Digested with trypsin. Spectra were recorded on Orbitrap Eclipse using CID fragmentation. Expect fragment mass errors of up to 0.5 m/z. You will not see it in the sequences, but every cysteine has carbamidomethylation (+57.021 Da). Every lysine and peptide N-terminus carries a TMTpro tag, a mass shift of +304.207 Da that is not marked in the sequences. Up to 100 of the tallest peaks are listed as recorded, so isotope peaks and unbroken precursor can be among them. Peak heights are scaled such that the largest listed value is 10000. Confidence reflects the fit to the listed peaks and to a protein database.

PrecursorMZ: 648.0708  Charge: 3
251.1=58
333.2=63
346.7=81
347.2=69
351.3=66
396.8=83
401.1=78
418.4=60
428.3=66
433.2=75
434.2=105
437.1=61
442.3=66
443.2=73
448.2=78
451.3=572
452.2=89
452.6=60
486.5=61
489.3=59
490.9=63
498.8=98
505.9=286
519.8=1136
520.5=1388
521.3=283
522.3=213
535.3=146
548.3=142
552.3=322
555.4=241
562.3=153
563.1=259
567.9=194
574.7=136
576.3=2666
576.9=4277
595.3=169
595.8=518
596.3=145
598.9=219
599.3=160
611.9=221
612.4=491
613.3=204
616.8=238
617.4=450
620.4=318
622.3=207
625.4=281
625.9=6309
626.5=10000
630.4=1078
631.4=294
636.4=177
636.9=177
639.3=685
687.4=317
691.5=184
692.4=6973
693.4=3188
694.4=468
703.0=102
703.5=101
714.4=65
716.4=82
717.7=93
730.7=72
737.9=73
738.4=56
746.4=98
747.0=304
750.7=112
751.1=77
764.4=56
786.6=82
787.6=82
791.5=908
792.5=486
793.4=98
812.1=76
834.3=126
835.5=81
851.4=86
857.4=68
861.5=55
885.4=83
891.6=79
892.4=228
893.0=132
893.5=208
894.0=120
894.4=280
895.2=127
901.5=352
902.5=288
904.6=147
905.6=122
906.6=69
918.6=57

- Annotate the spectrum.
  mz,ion
692.4,y4
791.5,y5 +V
687.4,b4
901.5,b6 +VD
519.8,b7(2+) +H
576.3,b8(2+) +L
625.9,b9(2+) +V
693.4,y4 iso1
792.5,y5 iso1

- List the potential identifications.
  LGVLVDHLVPGSK
Est. probability: 0.99

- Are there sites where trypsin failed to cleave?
  No site was missed.

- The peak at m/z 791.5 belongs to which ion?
  The peak at m/z 791.5 is assigned to y5, which represents the last 5 residues (VPGSK), charge 1+.